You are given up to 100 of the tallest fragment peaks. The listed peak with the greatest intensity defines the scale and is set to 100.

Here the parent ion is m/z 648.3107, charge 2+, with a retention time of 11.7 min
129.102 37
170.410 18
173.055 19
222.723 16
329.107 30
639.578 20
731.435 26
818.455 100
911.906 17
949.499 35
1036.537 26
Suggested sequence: DGSSMSVDELKK (good)
Cleavages seen: 5 of 11
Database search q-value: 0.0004
Observed mass: 1294.607 Da
Fragment ions:
129.102 y1-H2O
173.055 b2
329.107 b4-H2O
731.435 y6
818.455 y7
949.499 y8
1036.537 y9

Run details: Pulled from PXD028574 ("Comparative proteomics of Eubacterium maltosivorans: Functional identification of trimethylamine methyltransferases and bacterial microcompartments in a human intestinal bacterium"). This one is from Eubacterium maltosivorans. Eubacterium maltosivorans, a human gut bacterium, was grown on different quaternary amines (carnitine, choline, betaine) and a further condition to identify proteins such as trimethylamine methyltransferases and bacterial microcompartment proteins involved in their degradation. Each condition was done in two biological replicates and analysed by shotgun proteomics. Cell pellets were sonicated, reduced (DTT), denatured (urea), alkylated (acrylamide), cleaned up by PAC on speedbeads, trypsin-digested overnight; peptides analysed by nanoLC-MS/MS on an Orbitrap Exploris 480. Protein digestion was performed with trypsin. Fragmentation by HCD; spectra measured on Orbitrap Exploris 480.